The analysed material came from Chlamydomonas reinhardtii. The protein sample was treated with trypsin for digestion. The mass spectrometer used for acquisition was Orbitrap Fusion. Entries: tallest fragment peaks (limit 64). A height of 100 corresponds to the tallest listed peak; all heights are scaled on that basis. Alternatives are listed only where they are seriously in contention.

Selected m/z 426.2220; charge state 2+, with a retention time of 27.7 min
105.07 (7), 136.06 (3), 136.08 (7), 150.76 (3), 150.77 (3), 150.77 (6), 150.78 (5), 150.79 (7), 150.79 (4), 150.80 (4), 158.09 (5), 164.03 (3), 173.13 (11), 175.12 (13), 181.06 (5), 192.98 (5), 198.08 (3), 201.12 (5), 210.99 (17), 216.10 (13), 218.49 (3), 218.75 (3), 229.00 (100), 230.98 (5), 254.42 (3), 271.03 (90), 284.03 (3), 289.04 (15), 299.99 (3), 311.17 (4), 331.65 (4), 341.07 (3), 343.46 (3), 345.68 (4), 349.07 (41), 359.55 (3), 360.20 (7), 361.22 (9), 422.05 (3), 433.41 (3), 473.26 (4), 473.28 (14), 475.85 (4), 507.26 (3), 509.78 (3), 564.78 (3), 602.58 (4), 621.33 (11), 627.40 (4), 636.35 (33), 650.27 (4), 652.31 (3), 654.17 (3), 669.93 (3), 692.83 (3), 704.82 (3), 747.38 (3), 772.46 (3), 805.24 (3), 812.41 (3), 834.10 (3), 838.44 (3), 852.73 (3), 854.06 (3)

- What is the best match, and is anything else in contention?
  - SQYLNAR - high, 90%

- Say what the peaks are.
  636.35 (y5); 473.28 (y4); 175.12 (y1); 216.10 (b2); 136.08 (immonium Y); 360.20 (y3); 158.09 (y1-NH3); 747.38 (y6-NH3)

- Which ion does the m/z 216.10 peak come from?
  Identity of m/z 216.10: b2 - the first 2 residues (SQ), charge 1+.

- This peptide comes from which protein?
  PUA domain-containing protein (CHLRE_17g705700v5, A0A2K3CP88), residues 140 to 146 (shared; other genes: 1).

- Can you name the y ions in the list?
  y1, y3, y4 and y5.